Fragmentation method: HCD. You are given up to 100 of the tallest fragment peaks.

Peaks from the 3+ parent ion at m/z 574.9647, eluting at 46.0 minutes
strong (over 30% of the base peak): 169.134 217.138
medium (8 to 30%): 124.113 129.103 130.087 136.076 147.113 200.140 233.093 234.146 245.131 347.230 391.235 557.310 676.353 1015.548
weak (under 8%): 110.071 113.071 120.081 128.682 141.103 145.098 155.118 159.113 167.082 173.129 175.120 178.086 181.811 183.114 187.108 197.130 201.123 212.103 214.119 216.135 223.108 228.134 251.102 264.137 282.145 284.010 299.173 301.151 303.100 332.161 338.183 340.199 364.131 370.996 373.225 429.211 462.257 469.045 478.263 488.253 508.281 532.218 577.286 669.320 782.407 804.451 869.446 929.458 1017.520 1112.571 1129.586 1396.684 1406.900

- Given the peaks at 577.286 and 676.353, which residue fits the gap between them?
  The residue matching the gap of 99.067 is valine (V), residue mass 99.068.

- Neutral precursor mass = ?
  1721.872 Da, i.e. (m/z − 1.00728) × 3.

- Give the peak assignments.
  y(1) +K 147.113
y(2) +S 234.146
y(3) +L 347.230
y(4) +D 462.257
y(5) +D 577.286
y(6) +V 676.353
y(7) +K 804.451
y(9) +PN 1015.548
y(9)++ 508.281
y(10) +N 1129.586
b(2) +LM 245.131
y(1)-H2O 129.103
y(1)-NH3 130.087
y(2)-H2O 216.135
y(10)-NH3 1112.571
a(2) 217.138
int SVN 301.151
int PNK 340.199
int PNKVDD 669.320
imm. Y 136.076

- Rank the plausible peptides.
  * LMYSVNPNKVDDLSK (firm, 99%)

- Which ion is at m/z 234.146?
  m/z 234.146 is labelled y(2), which refers to the last 2 residues (SK), charge 1+.

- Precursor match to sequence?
  Expected m/z 574.9626; deviation +3.7 ppm.

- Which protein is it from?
  Gastrokine-1 (GKN1, Q9NS71), residues 119 to 133.